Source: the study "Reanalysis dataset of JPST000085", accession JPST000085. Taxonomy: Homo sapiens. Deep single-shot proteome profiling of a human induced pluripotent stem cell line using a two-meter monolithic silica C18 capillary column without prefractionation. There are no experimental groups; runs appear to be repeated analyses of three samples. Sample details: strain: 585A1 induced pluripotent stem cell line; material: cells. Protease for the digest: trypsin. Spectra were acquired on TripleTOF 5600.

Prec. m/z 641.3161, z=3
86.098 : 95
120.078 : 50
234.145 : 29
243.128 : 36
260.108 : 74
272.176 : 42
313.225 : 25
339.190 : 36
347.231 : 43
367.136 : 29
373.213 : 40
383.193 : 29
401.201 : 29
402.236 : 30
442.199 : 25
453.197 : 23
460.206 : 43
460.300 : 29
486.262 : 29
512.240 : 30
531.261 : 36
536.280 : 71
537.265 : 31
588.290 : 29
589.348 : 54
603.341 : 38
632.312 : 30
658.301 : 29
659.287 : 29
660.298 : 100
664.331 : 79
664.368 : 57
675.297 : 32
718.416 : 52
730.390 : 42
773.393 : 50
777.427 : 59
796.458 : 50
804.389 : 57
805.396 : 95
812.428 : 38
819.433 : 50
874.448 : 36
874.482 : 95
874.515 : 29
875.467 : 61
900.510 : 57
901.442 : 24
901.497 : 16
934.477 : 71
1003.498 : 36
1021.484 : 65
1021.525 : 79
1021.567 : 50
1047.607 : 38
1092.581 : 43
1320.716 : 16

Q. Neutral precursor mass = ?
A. Computed: 1920.926 Da. Method: (m/z − 1.00728) × 3.

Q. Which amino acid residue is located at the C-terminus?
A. Lysine, K.

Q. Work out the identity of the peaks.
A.
86.098: immonium L/I
234.145: y2
260.108: b2
347.231: y3
401.201: LSAE internal
531.261: b5
589.348: y5
632.312: a6
660.298: b6
773.393: b7
819.433: y7
901.442: b8
934.477: y8
1003.498: y9-H2O
1021.525: y9

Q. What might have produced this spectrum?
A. MQLSAELQSDTEEILSK
Probability correct: 0.99

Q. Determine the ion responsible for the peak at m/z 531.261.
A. That's b5 at m/z 531.261, in other words the first 5 residues (MQLSA), charge 1+.

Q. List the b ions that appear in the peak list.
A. b2, b5, b6, b7 and b8.